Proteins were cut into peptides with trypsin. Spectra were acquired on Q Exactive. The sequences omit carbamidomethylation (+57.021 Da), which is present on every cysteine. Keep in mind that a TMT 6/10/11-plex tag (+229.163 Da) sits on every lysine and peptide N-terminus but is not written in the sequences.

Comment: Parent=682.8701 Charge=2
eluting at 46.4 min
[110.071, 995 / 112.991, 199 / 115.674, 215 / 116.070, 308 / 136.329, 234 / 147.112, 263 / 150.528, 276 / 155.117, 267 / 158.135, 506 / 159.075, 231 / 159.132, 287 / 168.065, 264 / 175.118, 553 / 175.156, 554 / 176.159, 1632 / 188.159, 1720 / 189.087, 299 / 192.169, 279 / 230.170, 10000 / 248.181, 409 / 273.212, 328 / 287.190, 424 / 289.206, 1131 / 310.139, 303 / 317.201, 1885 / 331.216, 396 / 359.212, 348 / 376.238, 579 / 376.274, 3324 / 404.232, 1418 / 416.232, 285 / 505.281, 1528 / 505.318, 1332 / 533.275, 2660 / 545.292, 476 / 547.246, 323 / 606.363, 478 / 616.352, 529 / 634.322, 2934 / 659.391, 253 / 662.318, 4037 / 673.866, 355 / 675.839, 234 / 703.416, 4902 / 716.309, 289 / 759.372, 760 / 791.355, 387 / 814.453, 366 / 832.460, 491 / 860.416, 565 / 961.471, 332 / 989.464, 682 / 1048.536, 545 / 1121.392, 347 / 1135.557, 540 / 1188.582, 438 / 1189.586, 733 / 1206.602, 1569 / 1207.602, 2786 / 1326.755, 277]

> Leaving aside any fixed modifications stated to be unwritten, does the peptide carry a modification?
No modification to report.

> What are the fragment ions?
376.274 → y1 +K
505.318 → y2 +E
606.363 → y3 +T
703.416 → y4 +P
832.460 → y5 +E
1048.536 → y7 +SE
317.201 → b1 +S
404.232 → b2 +S
533.275 → b3 +E
662.318 → b4 +E
759.372 → b5 +P
860.416 → b6 +T
989.464 → b7 +E
814.453 → y5-18
289.206 → a1
376.238 → a2
505.281 → a3
634.322 → a4
673.866 → precursor-18^2
230.170 → intact tag

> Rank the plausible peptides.
SSEEPTEK
Certainty: firm

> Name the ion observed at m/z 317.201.
The peak at m/z 317.201 comes from b1, that is, the first residue (S), charge 1+.

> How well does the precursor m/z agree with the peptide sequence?
Compared with the calculated m/z (682.8691), the error amounts to +1.4 ppm.